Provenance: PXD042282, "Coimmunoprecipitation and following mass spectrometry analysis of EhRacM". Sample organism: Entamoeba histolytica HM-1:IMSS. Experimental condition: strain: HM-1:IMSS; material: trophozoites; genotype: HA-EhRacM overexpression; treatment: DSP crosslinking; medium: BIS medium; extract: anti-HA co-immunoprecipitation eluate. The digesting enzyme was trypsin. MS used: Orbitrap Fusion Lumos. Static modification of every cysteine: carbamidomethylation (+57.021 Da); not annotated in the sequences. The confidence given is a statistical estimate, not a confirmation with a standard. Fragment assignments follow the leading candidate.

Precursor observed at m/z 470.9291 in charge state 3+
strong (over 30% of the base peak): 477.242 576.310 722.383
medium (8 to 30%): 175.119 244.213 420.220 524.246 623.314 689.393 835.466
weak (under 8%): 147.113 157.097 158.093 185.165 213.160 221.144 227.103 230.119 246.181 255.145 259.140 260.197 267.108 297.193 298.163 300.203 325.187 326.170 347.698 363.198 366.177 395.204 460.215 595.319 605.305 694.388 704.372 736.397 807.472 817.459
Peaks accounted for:
y1	175.119
y3	363.198
y4	420.220
y5	477.242
y6	576.310
y7	689.393
b4	395.204
b5	524.246
b6	623.314
b7	722.383
b8	835.466
y1-NH3	158.093
y2-NH3	259.140
y5-NH3	460.215
y5-H2O^2+	230.119
b6-H2O	605.305
b7-H2O	704.372
b8-H2O	817.459
a6	595.319
a7	694.388
a8	807.472
VG internal	157.097
VL-CO internal	185.165
VL internal	213.160
HE internal	267.108
HEV internal	366.177
Peptide matches:
#1 GSIHEVVLVGGSTR	0.99
Mods: none
Elemental formula: C60H103N19O20
Intensity explained: 83%
Bonds covered: 9 of 13
Source protein: Endoplasmic reticulum chaperone BIP (EHI_199590, C4M770)
Protein's organism: Entamoeba histolytica
Neutral mass: 1409.765 Da
Order not fixed by the main ion series: G1-H4, S12-T13